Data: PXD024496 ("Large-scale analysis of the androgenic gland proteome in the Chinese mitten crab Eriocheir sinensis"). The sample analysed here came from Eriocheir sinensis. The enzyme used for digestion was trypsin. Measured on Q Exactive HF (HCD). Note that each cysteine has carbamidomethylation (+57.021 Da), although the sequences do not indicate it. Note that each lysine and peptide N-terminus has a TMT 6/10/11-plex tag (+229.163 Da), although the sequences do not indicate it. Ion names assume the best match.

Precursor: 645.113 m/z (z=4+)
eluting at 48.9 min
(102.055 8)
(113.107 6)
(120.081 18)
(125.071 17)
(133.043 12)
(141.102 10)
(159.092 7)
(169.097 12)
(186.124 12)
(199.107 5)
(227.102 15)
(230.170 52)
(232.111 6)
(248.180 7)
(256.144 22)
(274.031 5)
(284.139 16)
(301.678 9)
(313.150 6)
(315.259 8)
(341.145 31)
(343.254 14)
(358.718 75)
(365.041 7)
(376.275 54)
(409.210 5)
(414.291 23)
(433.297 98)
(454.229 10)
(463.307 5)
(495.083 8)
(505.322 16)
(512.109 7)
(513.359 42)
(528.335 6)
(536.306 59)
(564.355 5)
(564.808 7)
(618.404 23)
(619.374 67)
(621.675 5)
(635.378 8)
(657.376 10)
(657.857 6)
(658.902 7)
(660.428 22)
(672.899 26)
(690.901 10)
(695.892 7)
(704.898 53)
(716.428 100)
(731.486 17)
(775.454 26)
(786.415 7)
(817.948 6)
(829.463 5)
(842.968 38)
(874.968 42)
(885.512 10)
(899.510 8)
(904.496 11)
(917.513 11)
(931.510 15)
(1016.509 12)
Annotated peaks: 376.275 y_1; 433.297 y_2; 619.374 y_3; 716.428 y_4; 358.718 y_4++; 343.254 b_1; 414.291 b_2; 513.359 b_3; 660.428 b_4; 775.454 b_5; 904.496 b_6; 704.898 b_8++; 817.948 b_10++; 874.968 b_11++; 931.510 b_12++; 301.678 y_3-NH3++; 695.892 b_8-H2O++; 315.259 a_1; 199.107 internal PE-CO; 227.102 internal PE; 256.144 internal PW-CO; 284.139 internal PW; 341.145 internal PEN; 454.229 internal PENI; 102.055 immonium E; 120.081 immonium F; 159.092 immonium W; 230.170 tag ion
Sequence: IAVFN[Deamidated]EM[Oxidation]KPENIPWGK
Probability correct: 99%
Mods: deamidation on N5 and oxidation on M7 | Elemental formula: C111[13C]12H192N23[15N]3O31S | Explained intensity: 67% | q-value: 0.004 | Protein: Glyceraldehyde-3-phosphate dehydrogenase (D7RF64) | Position in protein: 71-86 | Residues whose order the peaks leave open: M7-K8, P9-E10